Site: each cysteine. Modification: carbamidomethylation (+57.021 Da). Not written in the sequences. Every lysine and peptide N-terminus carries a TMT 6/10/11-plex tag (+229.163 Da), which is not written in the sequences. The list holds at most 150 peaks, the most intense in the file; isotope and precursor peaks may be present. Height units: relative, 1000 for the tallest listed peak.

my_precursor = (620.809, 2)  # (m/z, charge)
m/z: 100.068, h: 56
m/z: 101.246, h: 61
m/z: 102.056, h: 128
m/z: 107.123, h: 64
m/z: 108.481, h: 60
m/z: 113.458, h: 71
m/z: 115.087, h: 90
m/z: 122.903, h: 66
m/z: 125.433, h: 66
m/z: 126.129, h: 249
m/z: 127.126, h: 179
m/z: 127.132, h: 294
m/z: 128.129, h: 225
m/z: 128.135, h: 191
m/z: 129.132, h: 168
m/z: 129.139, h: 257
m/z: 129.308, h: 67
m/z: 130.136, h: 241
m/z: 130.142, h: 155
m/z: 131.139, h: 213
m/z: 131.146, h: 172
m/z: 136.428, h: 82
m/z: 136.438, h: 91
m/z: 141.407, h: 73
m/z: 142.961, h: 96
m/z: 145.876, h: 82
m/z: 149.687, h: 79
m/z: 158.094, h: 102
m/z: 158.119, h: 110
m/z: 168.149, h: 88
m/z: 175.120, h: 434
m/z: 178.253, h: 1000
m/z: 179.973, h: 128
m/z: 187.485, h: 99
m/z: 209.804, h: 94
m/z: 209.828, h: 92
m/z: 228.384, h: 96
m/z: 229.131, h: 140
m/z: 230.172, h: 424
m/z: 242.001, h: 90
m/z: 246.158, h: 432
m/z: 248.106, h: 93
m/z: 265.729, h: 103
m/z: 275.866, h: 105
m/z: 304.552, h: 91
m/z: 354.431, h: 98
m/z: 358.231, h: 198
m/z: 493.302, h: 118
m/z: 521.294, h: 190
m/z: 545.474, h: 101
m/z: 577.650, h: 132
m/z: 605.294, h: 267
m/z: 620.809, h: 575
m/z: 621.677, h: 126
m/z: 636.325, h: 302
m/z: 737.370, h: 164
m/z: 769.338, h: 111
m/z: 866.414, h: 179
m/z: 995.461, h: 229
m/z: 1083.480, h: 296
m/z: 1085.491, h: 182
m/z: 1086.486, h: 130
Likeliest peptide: QYDTEEAR
Posterior probability: 99%
PTMs: only the fixed ones
Molecular formula: C49[13C]4H82N13[15N]O20
Cleavages seen: 7 of 7
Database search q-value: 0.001
From protein: Peptidase M56 BlaR1 (Dhaf_3222, B8G1I8)
Organism: Desulfitobacterium hafniense
Measured neutral mass: 1239.603 Da
Residues the ladder does not order: none
Annotation: 102.056: Imm-E; 126.129: reporter ion; 127.126: reporter ion; 127.132: reporter ion; 128.129: reporter ion; 128.135: reporter ion; 129.132: reporter ion; 129.139: reporter ion; 130.136: reporter ion; 130.142: reporter ion; 131.139: reporter ion; 131.146: reporter ion; 158.094: y1-NH3; 175.120: y1; 229.131: y2-NH3; 230.172: intact tag; 246.158: y2; 358.231: b1; 493.302: a2; 521.294: b2; 605.294: y5; 620.809: parent++; 636.325: b3; 737.370: b4; 866.414: b5; 995.461: b6

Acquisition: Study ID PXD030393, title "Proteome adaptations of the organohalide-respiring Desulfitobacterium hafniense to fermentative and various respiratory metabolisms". This one is from Desulfitobacterium hafniense DCB-2. Sample conditions: strain: DCB-2; material: cells; extract: OFF-Gel peptide fraction; fraction: 01. Proteins were proteolysed with trypsin. Mass spectrometer Orbitrap Fusion Lumos, fragmentation HCD.